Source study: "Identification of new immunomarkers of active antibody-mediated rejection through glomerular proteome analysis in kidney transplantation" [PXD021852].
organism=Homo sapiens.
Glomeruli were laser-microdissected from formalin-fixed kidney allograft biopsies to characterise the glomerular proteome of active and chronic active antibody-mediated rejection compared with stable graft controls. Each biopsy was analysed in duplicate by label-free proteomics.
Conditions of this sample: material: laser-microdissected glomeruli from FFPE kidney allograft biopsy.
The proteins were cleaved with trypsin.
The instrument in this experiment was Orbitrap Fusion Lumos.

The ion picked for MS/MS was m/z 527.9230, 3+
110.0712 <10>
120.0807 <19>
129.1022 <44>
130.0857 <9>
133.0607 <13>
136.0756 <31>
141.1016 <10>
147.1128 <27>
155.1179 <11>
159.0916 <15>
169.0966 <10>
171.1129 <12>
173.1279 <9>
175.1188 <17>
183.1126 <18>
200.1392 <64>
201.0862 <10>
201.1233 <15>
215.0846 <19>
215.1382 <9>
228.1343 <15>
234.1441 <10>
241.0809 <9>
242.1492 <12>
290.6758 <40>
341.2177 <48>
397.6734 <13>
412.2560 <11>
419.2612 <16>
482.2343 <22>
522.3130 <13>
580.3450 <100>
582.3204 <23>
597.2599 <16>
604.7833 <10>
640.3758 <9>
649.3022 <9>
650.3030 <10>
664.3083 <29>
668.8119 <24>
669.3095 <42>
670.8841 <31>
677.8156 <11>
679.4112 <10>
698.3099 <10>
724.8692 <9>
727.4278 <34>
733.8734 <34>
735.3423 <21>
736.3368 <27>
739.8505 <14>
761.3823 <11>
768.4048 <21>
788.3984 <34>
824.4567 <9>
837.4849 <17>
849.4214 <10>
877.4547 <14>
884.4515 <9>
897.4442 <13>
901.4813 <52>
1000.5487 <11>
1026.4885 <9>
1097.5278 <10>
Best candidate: NLQEAEEWYK[+57.0215]SK
Probability: 90%
Runners-up: n/a
Mods: carbamidomethylation on K10 | Calculated monoisotopic mass: 1580.7471 Da | Error: +0.1 ppm | Explained intensity: 33% | Bond coverage: 9 of 11 | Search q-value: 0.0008 | Observed mass: 1580.747 Da
Explained peaks:
ion	m/z
y1-18	129.1022
y1-17	130.0857
imm. Y	136.0756
y1	147.1128
imm. W	159.0916
a2	200.1392
b2	228.1343
y2	234.1441
y3	419.2612
y4	582.3204
y9-18^2	604.7833
int EWYK[+57.0215]	664.3083
y10-18^2	668.8119
y10-17^2	669.3095
y10^2	677.8156
y5	768.4048
y6	897.4442
y7	1026.4885
y8	1097.5278